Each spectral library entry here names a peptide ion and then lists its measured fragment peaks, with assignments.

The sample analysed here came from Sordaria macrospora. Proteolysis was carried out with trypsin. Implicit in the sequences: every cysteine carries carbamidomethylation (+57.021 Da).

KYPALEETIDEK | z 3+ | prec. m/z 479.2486
102.055  88% "imm E" | 120.081  13% | 129.102  51% "y1-H2O" | 130.050  11% | 130.086  10% "y1-NH3"
147.113  22% "y1" | 169.097  26% "internal PA" | 187.144  20% "internal TI-CO" | 213.087  8% | 215.139  13% "internal TI"
240.134  13% | 241.082  14% | 258.145  55% "y2-H2O" | 276.155  69% "y2" | 282.181  49% "internal PAL"
292.164  11% "b2" | 330.164  11% "internal TID" | 332.160  8% "internal YPA" | 342.129  9% | 391.182  91% "y3"
409.206  13% | 411.223  35% "internal PALE" | 415.233  20% | 432.259  9% "a4" | 443.232  16% "b4-NH3"
445.243  11% "internal YPAL" | 460.255  100% "b4" | 504.267  38% "y4" | 517.275  8% | 545.344  25% "a5"
556.309  16% "b5-NH3" | 573.340  56% "b5" | 605.314  86% "y5" | 698.332  11% | 702.385  17% "b6"
716.347  32% "y6-H2O" | 734.357  52% "y6" | 827.371  16% | 845.387  32% "y7-H2O" | 863.398  26% "y7"
Estimated probability: 0.99